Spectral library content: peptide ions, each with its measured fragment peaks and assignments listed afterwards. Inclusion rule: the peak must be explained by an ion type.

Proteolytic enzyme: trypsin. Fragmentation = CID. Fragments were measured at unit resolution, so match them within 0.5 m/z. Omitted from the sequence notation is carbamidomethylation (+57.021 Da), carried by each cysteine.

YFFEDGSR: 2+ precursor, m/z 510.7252
BEGIN PEAKS
710.15[999] (y6)
283.04[644] (a2)
501.82[519] (p-H2O^2)
711.05[410] (y6 13C)
310.93[352] (b2)
563.04[178] (y5)
434.05[97] (y4)
458.02[76] (b3)
564.02[63] (y5 13C)
319.06[52] (y3)
587.02[41] (b4)
417.02[32] (y4-NH3)
702.05[28] (b5)
435.11[26] (y4 13C)
588.08[20] (b4 13C)
END PEAKS
How sure: 0.99

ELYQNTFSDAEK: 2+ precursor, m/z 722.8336
BEGIN PEAKS
601.85[999] (y10^2)
696.12[764] (y6)
713.86[565] (p-H2O^2)
911.15[528] (y8)
549.23[519] (y5)
697.14[269] (y6 13C)
912.20[240] (y8 13C)
520.05[187] (y9^2)
797.11[184] (y7)
516.15[180] (b4-H2O)
631.09[147] (b5-NH3)
1039.23[147] (y9)
462.09[137] (y4)
630.14[137] (b5-H2O)
592.76[125] (y10-H2O^2)
550.18[123] (y5 13C)
798.05[117] (y7 13C)
879.25[107] (b7-NH3)
731.16[102] (b6-H2O)
894.15[89] (y8-NH3)
405.98[84] (b3)
878.23[69] (b7-H2O)
END PEAKS
How sure: 0.99

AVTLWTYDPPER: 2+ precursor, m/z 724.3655
BEGIN PEAKS
498.11[999] (y4)
950.18[505] (b8)
499.09[318] (y4 13C)
715.10[267] (p-H2O^2)
951.19[261] (b8 13C)
877.15[247] (y7)
776.08[183] (y6)
571.05[173] (b5)
639.39[151] (y10^2)
672.07[149] (b6)
835.16[100] (b7)
777.08[88] (y6 13C)
367.13[78] (b4-H2O)
553.02[74] (b5-H2O)
673.09[72] (b6 13C)
532.12[68] (y8^2)
END PEAKS
How sure: 0.99

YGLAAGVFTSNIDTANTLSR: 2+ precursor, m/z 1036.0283
BEGIN PEAKS
1439.25[999] (y13)
1440.30[823] (y13 13C)
877.13[707] (y8)
1191.24[541] (y11)
1292.27[493] (y12)
762.20[423] (y7)
1293.27[416] (y12 13C)
1192.24[409] (y11 13C)
1104.23[385] (y10)
878.17[348] (y8 13C)
590.11[335] (y5)
1194.32[325] (b12)
990.12[289] (y9)
632.13[287] (b7)
661.14[234] (y6)
1105.30[219] (y10 13C)
614.10[218] (b7-H2O)
763.20[206] (y7 13C)
1027.01[197] (p-H2O^2)
1195.35[184] (b12 13C)
476.11[178] (y4 or b5)
1309.28[167] (b13)
991.24[160] (y9 13C)
880.13[155] (b9)
604.12[153] (a7)
779.17[152] (b8)
862.16[148] (b9-H2O)
1538.40[124] (y14)
1481.31[121] (b15)
1310.24[120] (b13 13C)
833.90[120] (y16^2)
949.11[114] (b10-H2O)
633.09[113] (b7 13C)
591.14[101] (y5 13C)
1539.44[100] (y14 13C)
967.20[94] (b10)
375.07[93] (y3)
863.10[93] (b9-H2O 13C)
END PEAKS
How sure: 0.99

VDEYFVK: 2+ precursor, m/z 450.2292
BEGIN PEAKS
685.15[999] (y5)
441.30[744] (p-H2O^2)
686.07[472] (y5 13C)
215.03[460] (b2)
800.04[363] (y6)
556.13[331] (y4)
801.00[232] (y6 13C)
507.08[194] (b4)
343.89[192] (b3)
186.97[153] (a2)
326.10[109] (b3-H2O)
557.13[68] (y4 13C)
246.07[67] (y2)
753.08[65] (b6)
END PEAKS
How sure: 0.98